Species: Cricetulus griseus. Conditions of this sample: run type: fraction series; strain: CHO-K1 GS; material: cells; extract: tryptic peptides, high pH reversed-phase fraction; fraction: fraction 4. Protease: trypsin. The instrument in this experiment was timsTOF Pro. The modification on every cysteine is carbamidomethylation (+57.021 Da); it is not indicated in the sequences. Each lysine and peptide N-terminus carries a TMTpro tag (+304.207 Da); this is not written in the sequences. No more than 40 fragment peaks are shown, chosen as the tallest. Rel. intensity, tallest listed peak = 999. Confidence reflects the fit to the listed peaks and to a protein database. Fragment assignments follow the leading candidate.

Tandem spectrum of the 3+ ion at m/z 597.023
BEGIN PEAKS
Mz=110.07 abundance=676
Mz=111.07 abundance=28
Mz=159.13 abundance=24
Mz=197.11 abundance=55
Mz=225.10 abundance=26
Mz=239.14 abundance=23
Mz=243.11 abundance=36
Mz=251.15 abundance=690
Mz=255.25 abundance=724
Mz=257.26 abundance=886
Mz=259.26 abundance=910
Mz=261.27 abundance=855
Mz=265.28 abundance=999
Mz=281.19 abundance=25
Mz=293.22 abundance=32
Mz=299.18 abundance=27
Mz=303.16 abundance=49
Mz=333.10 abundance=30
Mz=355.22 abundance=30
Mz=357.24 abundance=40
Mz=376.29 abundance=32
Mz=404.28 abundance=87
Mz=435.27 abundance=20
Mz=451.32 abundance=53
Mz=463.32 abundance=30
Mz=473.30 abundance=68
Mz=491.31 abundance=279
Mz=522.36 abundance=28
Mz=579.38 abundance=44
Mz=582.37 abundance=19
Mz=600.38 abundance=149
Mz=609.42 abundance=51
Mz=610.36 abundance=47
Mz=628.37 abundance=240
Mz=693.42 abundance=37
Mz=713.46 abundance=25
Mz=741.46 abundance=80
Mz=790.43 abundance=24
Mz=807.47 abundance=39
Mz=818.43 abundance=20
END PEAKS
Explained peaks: imm. H at 110.07; a1 at 376.29; b1 at 404.28; b5²⁺ at 435.27; y1 at 451.32; a2 at 463.32; b2-H2O at 473.30; b2 at 491.31; y2 at 522.36; y3 at 579.38; a3 at 600.38; b3-H2O at 610.36; b3 at 628.37; y4 at 693.42; a4 at 713.46; b4 at 741.46; y5-NH3 at 790.43; y5 at 807.47
Suggested sequence: VSHLQLNNGAK [0.99]
PTMs: only the fixed ones | Explained intensity: 26% | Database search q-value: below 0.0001 | Source protein: aldose reductase (Akr1b1, G3HH30) | Protein positions: 2-12 | Protein's organism: Cricetulus griseus | Order not fixed by the main ion series: none